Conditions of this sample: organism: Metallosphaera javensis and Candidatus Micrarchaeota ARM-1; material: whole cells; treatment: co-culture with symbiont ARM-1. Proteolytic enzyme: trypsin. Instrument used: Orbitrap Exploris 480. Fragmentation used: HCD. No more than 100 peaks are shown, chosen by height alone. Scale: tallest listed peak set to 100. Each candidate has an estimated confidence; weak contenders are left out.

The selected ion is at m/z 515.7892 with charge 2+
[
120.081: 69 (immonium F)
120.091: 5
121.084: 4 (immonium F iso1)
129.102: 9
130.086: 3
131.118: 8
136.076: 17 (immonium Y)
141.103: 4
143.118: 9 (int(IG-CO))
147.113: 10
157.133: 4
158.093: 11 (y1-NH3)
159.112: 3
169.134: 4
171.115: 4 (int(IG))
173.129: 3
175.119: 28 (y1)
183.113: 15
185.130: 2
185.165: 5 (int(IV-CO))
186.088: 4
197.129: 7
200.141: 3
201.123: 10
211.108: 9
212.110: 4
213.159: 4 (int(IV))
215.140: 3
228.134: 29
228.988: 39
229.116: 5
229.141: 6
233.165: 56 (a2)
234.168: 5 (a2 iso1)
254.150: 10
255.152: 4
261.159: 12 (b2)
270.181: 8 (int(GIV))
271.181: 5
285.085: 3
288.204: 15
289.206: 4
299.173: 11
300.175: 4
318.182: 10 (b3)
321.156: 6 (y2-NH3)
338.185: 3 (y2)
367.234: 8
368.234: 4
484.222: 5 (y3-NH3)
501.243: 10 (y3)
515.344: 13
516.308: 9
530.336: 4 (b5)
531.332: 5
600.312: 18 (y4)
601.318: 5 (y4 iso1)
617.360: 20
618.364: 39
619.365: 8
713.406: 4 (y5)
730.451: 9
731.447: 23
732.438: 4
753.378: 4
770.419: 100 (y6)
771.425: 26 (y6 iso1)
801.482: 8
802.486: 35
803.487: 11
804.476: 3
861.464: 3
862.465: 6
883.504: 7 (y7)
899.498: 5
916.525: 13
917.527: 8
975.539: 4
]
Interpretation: FIGIVYYR (high, 99%)
Chemical formula: C52H75N11O11
Monoisotopic mass: 1029.5648 Da
Precursor error: -0.9 ppm
Cleavages seen: 7 of 7
Neutral mass: 1029.564 Da